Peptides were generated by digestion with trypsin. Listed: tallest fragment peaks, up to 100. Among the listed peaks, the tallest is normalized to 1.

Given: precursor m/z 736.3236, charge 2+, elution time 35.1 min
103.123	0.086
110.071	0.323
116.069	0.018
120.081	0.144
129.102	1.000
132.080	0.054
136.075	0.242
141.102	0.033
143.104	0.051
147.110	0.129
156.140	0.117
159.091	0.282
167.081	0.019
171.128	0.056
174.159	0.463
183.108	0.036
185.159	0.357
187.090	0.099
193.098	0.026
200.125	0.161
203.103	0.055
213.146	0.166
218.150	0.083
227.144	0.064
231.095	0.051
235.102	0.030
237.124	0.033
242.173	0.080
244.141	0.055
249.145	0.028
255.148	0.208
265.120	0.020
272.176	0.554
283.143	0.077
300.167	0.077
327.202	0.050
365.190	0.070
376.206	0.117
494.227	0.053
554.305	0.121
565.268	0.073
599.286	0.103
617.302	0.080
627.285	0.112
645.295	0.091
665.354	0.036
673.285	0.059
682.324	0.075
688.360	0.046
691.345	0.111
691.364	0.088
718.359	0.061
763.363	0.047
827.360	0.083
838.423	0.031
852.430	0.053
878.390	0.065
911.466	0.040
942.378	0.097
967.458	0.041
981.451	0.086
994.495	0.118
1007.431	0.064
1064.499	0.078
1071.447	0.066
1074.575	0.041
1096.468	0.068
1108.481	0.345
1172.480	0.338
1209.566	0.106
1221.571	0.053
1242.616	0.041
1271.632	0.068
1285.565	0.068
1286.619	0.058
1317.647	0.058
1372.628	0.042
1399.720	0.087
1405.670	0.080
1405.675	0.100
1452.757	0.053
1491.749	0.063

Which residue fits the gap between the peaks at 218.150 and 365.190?
Gap: 147.040 | Match: methionine (M) with oxidation | Residue mass: 147.035

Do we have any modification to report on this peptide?
Yes (oxidation on M10).

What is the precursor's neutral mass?
It comes to 1470.633 Da, via (m/z − 1.00728) × 2.

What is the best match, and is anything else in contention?
1) WITEDDFAEM[Oxidation]AK (prob. 99%)

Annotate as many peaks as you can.
218.150 [y2] | 365.190 [y3] | 494.227 [y4] | 565.268 [y5] | 827.360 [y7] | 942.378 [y8] | 1071.447 [y9] | 1172.480 [y10] | 1285.565 [y11] | 300.167 [b2] | 645.295 [b5] | 129.102 [y1-H2O] | 763.363 [y7-CH4SO] | 878.390 [y8-CH4SO] | 1007.431 [y9-CH4SO] | 1108.481 [y10-CH4SO] | 1221.571 [y11-CH4SO] | 627.285 [b5-H2O] | 272.176 [a2] | 120.081 [imm F] | 159.091 [imm W]

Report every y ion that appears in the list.
y2, y3, y4, y5, y7, y8, y9, y10 and y11.

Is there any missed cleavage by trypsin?
Count: 0.